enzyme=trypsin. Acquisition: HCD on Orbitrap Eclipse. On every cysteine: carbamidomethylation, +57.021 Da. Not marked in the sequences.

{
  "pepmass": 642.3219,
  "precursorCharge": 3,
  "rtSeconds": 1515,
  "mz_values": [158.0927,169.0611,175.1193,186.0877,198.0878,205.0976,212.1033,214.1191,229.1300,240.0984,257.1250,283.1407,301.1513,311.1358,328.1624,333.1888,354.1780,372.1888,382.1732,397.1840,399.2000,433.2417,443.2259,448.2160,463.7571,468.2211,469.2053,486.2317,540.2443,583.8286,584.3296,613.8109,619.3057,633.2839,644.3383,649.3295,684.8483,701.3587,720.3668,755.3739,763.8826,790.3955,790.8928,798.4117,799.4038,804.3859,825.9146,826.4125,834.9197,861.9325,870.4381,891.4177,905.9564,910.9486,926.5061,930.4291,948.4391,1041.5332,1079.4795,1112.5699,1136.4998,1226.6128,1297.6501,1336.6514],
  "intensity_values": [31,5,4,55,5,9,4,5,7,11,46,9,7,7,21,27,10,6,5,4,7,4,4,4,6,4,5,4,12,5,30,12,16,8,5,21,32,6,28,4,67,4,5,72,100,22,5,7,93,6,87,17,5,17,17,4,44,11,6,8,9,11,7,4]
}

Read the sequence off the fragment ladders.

The precursor sits at m/z 642.3219 with charge 3+, so the neutral mass is 1923.944 Da.

y ions read from the C-terminal end; the starting point is water plus a proton (19.018):
y1 175.1193: +156.1015 = R
y3 333.1888: +158.0695 = a mass that would fit A + S, or G + T
y4 448.2160: +115.0272 = perhaps D
y6 644.3383: +196.1223 = a mass that would fit P + V
y7 701.3587: +57.0204 = G
y8 798.4117: +97.0530 = P
y9 926.5061: +128.0944 = K
y10 1041.5332: +115.0271 = D
y11 1112.5699: +71.0367 = A
y12 1226.6128: +114.0429 = N
y13 1297.6501: +71.0373 = A
Taking the last y ion from MH+ leaves 627.30 = a stretch that the mass alone does not identify

Reading the b ions from the N-terminus, with a proton (1.007) as the start:
b2 186.0877: +185.0804 = a mass that would fit A + N, or G + Q
b3 257.1250: +71.0373 = A
b4 328.1624: +71.0374 = A
b5 399.2000: +71.0376 = A
b6 486.2317: +87.0317 = S

Between the cleavages of b 486.2317 and y 1297.6501, by the precursor mass: 142.08 = perhaps A + A

What the steps support is (185.0804 Da)AAAS(142.08 Da)ANADKPG(196.1223 Da)(115.0272 Da)(158.0695 Da)R; they leave the rest open.

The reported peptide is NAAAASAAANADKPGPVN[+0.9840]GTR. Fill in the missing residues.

NA weighs 185.080, for the gap of 185.0804.
AA weighs 142.074, for the gap of 142.08.
PV weighs 196.121, for the gap of 196.1223.
N[+0.9840] weighs 115.027, for the gap of 115.0272.
GT weighs 158.069, for the gap of 158.0695.
Peptide mass: 1923.940 Da (calculated).

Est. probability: 0.99
Marked peaks: {"799.40": "y17^2+", "834.92": "y18^2+", "870.44": "y19^2+", "798.41": "y8", "763.88": "y16^2+", "186.09": "b2", "257.13": "b3", "684.85": "y14^2+", "158.09": "a2", "720.37": "y15^2+", "333.19": "y3", "328.16": "b4", "649.33": "y13^2+", "926.51": "y9", "540.24": "b7-17", "613.81": "y12^2+", "1041.53": "y10", "1226.61": "y12", "240.10": "b3-17", "1112.57": "y11", "229.13": "a3", "1297.65": "y13", "399.20": "b5", "301.15": "internal AAAS", "311.14": "b4-17", "826.41": "y18-17^2+", "701.36": "y7", "463.76": "y9^2+", "861.93": "y19-17^2+", "644.34": "y6", "382.17": "b5-17", "214.12": "internal AAA", "790.89": "y17-17^2+", "469.21": "b6-17", "905.96": "y20^2+", "169.06": "b2-17", "825.91": "y18-18^2+", "175.12": "y1", "486.23": "b6", "790.40": "y17-18^2+", "755.37": "y16-17^2+", "468.22": "b6-18", "448.22": "y4"}